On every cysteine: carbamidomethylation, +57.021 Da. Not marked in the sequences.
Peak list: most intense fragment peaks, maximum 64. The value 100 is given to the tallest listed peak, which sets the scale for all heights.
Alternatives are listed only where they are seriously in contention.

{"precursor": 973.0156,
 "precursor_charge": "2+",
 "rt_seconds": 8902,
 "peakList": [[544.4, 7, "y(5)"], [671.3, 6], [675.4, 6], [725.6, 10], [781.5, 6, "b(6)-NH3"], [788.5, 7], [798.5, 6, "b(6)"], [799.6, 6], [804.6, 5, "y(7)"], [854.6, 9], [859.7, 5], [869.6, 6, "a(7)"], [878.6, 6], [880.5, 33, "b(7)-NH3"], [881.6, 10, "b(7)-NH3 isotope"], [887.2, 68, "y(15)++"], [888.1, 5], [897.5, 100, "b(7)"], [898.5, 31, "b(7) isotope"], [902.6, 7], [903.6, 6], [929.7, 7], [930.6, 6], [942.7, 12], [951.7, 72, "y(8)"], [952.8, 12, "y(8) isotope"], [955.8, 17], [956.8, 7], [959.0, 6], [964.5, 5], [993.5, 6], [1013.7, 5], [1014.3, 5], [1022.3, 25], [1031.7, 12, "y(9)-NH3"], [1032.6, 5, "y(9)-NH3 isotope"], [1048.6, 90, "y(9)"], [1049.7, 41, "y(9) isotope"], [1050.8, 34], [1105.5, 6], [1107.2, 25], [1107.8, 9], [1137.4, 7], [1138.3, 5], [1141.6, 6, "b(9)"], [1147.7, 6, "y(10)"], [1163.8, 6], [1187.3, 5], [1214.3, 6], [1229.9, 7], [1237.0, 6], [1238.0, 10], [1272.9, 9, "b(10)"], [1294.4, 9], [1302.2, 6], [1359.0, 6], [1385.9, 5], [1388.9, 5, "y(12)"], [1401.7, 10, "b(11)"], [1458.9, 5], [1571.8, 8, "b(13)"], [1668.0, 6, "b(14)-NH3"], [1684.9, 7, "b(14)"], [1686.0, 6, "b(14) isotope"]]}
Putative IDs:
1) [Carbamyl]-ELRDQLVPFMEGLLNK: likely
Measured neutral mass: 1944.017 Da

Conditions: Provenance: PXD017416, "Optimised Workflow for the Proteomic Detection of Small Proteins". Source species: Bacillus subtilis subsp. subtilis str. 168. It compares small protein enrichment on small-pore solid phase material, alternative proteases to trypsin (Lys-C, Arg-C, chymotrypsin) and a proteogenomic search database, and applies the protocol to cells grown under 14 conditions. Protein cleavage by trypsin. MS2 fragmentation method: CID. Low-resolution MS/MS; allow 0.5 m/z on fragment masses.